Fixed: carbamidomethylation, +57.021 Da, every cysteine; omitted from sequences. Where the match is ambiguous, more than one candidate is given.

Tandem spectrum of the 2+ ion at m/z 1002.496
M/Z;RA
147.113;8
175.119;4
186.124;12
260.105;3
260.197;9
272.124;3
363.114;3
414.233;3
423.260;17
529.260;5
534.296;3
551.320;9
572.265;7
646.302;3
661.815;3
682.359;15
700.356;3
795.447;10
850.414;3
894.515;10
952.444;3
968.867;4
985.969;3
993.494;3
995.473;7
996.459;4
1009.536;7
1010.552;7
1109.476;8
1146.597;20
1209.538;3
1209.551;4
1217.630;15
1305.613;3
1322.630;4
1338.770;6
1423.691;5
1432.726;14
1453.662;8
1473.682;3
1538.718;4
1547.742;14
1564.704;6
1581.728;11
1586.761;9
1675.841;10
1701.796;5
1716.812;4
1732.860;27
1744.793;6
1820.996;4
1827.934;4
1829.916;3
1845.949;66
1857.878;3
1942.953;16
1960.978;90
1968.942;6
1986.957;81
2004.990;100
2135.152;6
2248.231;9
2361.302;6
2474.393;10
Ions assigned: 147.11 (y1), 186.12 (internal-GK), 260.11 (internal-MQ), 260.20 (y2), 272.12 (b2), 414.23 (internal-IGKD), 423.26 (y3), 534.30 (y4-17), 551.32 (y4), 572.27 (b5), 661.82 (b12(2+)), 682.36 (y5), 795.45 (y6), 894.52 (y7), 993.49 (precursor-18(2+)), 1009.54 (y8), 1146.60 (y9), 1209.55 (b11), 1217.63 (y10), 1305.61 (b12-17), 1322.63 (b12), 1432.73 (y12), 1453.66 (b13), 1547.74 (y13), 1564.70 (b14-17), 1581.73 (b14), 1675.84 (y14), 1732.86 (y15), 1744.79 (b15), 1827.93 (y16-18), 1845.95 (y16), 1857.88 (b16)
Best candidate: [+43.0058]-DIGKDSQAHDVLMQYLK (prob. 0.75)
Neutral mass: 2002.977 Da

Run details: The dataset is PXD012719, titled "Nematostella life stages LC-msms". organism=Nematostella vectensis. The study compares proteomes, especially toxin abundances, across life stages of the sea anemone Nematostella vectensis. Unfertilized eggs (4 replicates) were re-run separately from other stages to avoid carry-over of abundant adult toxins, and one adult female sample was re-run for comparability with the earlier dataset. Digestion protease: trypsin. Data acquired on Q Exactive. Fragments with a clear isotope pattern were recalculated as singly charged ions.